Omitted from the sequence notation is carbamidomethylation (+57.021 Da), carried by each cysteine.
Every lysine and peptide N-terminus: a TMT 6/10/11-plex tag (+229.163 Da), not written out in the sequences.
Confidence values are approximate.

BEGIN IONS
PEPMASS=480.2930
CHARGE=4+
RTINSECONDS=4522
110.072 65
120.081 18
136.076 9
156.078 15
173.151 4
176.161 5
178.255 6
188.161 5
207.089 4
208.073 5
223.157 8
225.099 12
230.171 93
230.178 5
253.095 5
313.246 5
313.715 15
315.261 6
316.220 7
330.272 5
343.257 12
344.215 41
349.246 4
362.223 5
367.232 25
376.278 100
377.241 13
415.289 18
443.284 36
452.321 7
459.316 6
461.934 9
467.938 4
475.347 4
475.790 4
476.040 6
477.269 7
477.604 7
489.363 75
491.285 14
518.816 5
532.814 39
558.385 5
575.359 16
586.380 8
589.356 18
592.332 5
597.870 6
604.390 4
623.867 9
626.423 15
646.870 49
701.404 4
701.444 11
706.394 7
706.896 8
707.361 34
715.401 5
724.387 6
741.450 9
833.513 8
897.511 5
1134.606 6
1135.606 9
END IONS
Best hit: FNTDKLN(deam)HIK (prob. 99%)
Elemental formula: C79[13C]12H147N18[15N]3O23
Calculated mass: 1917.1292 Da
Mass error: +7.1 ppm
Matched intensity: 65%
Bond coverage: 9 of 9
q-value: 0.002
Species: Desulfitobacterium hafniense
Residues the ladder does not order: none
Annotated peaks:
m/z 110.072: immonium H
m/z 120.081: immonium F
m/z 225.099: internal N(deam)H-CO
m/z 230.171: cleaved tag
m/z 253.095: internal N(deam)H
m/z 313.715: y3^2
m/z 349.246: a1
m/z 376.278: y1
m/z 377.241: b1
m/z 475.790: precursor-H2O^4
m/z 476.040: precursor-NH3^4
m/z 477.269: b8^3
m/z 477.604: b8^3 M+1
m/z 489.363: y2
m/z 491.285: b2
m/z 532.814: b5^2
m/z 586.380: internal DKL
m/z 589.356: b6^2
m/z 592.332: b3
m/z 626.423: y3
m/z 646.870: b7^2
m/z 701.404: internal DKLN(deam)
m/z 706.394: b8-H2O^2
m/z 706.896: b8-H2O^2 M+1
m/z 707.361: b4
m/z 715.401: b8^2
m/z 741.450: y4

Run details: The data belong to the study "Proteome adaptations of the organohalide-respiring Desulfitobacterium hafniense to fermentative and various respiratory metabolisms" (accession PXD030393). Taxon: Desulfitobacterium hafniense DCB-2. The sample: strain: DCB-2; material: cells; extract: OFF-Gel peptide fraction; fraction: 09. For digestion, trypsin was used. MS instrument: Orbitrap Fusion Lumos | fragmentation: HCD.